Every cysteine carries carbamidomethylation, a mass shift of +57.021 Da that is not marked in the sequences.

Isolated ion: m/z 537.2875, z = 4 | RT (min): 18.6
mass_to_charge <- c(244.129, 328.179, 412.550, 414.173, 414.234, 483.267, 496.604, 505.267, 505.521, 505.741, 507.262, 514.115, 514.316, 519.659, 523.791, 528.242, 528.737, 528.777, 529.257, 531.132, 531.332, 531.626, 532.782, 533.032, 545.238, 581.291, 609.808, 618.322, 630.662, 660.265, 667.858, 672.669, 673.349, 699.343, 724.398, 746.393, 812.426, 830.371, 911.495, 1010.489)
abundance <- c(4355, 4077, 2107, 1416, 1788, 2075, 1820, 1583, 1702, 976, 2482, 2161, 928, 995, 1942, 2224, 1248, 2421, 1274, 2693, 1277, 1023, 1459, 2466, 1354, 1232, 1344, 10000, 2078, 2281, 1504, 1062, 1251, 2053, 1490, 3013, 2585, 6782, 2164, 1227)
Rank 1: GAKNQAEIVPKPEEIKGSNH
Confidence: 90%
Molecular formula: C92H152N28O31; Monoisotopic mass: 2145.1178 Da; Error: +1.4 ppm; Source protein: 40S ribosomal protein S8 (CHLRE_06g272800v5, A8HVQ1); Protein positions: 123-142; Species: Chlamydomonas reinhardtii; Precursor neutral mass: 2145.121 Da; Specificity: one end was not made by the enzyme; Order not fixed by the main ion series: G1-K3, N4-E7, P10-K11, P12-E14, I15-K16, G17-H20
Peaks accounted for: y4 (414.173) | y6++ (328.179) | y9 (1010.489) | y11++ (618.322) | y11+++ (412.550) | y12++ (667.858) | y13++ (724.398) | y13+++ (483.267) | y17+++ (630.662) | b7 (699.343) | b8 (812.426) | b9 (911.495) | b14++ (746.393) | y11-NH3++ (609.808) | precursor-H2O++++ (532.782) | precursor-NH3++++ (533.032) | internal PKPEE (581.291)

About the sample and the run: The analysed material came from Chlamydomonas reinhardtii. Experimental condition: run type: fraction series; strain: UTEX 90; material: whole-cell native extract; treatment: DSSO crosslinking (0.5 mM, 1 hour); extract: size exclusion chromatography fraction of native extract; fraction: SEC fraction 6. Cleavage enzyme: chymotrypsin. Precursors were fragmented using CID; instrument: Orbitrap Fusion Lumos.